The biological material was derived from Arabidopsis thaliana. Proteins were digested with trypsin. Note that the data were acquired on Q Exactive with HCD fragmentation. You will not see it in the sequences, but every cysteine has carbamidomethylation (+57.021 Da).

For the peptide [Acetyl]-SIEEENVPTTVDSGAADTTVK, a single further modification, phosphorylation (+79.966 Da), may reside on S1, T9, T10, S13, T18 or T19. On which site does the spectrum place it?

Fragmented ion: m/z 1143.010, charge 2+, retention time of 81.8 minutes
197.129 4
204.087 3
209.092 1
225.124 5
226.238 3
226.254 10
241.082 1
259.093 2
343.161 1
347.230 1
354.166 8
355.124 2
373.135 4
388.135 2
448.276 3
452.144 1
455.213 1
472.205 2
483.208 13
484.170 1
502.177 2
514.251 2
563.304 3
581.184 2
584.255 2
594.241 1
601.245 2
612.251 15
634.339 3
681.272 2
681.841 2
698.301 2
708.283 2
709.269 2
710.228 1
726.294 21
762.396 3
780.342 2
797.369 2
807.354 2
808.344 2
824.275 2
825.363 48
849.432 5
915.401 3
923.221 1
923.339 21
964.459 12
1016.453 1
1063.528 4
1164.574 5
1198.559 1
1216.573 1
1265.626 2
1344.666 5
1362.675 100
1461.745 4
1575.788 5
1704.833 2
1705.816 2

Judged by b7 at 923.339, y14 at 1362.675 and y16 at 1575.788, the fit is to S1 and not to T9. Fits S1, not T10: b7 at 923.339, y12 at 1164.574 and y14 at 1362.675. A modification at S1 accounts for b7 at 923.339, y10 at 964.459 and y14 at 1362.675, whereas one at S13 does not. The modified site is S1, giving [Acetyl]-S[Phospho]IEEENVPTTVDSGAADTTVK.

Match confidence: 99%
Annotation: y3 +TVK = 347.230 | y4 +T = 448.276 | y5 +D = 563.304 | y6 +A = 634.339 | y8 +GA = 762.396 | y9 +S = 849.432 | y10 +D = 964.459 | y11 +V = 1063.528 | y12 +T = 1164.574 | y13 +T = 1265.626 | y14 +P = 1362.675 | y14++ = 681.841 | y15 +V = 1461.745 | y16 +N = 1575.788 | y17 +E = 1704.833 | b3 +[Acetyl]-S[Phospho]IE = 452.144 | b4 +E = 581.184 | b5 +E = 710.228 | b6 +N = 824.275 | b7 +V = 923.339 | y14-H2O = 1344.666 | b2-H3PO4 = 225.124 | b3-H3PO4 = 354.166 | b4-H3PO4 = 483.208 | b5-H3PO4 = 612.251 | b6-H3PO4 = 726.294 | b7-H3PO4 = 825.363 | internal VP = 197.129 | internal EE-H2O = 241.082 | internal EE = 259.093 | internal ENV = 343.161 | internal EEN-H2O = 355.124 | internal EEN = 373.135 | internal EEE = 388.135 | internal EENV = 472.205 | internal EEEN = 502.177 | internal PTTVD = 514.251